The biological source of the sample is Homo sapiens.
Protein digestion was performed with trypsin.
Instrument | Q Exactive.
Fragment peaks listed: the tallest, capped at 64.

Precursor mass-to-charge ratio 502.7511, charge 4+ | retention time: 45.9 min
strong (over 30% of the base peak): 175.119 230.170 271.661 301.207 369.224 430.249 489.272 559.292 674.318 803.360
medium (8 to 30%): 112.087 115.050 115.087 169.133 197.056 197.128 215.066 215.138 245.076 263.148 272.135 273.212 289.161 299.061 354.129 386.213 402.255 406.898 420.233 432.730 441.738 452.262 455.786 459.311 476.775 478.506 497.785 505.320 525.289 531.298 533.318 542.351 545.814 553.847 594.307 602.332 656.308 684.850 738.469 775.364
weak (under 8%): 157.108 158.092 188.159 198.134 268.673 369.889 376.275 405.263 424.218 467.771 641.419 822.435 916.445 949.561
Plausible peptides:
* [+229.1629]-AEEDEILNRS[+79.9663]PRNR - 99%
Precursor mass error: +0.8 ppm
Matched intensity: 55%
Bonds covered: 9 of 13
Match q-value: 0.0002
Organism: Homo sapiens
Observed mass: 2006.975 Da
Order not shown by the fragments: L7-S10, P11-R12
Matched peaks:
674.318  b4
230.170  intact tag
271.661  y4^2
430.249  b2
175.119  y1
803.360  b5
301.207  b1
559.292  b3
112.087  R-NH3 immonium
402.255  a2
775.364  a5
531.298  a3
273.212  a1
497.785  y8-H3PO4^2
263.148  y4-NH3^2
289.161  y2
272.135  y2-NH3
684.850  b10-H3PO4^2
594.307  y9-H2O^2
245.076  ED internal
656.308  b4-H2O
525.289  y4-NH3
916.445  b6
157.108  y1-H2O
158.092  y1-NH3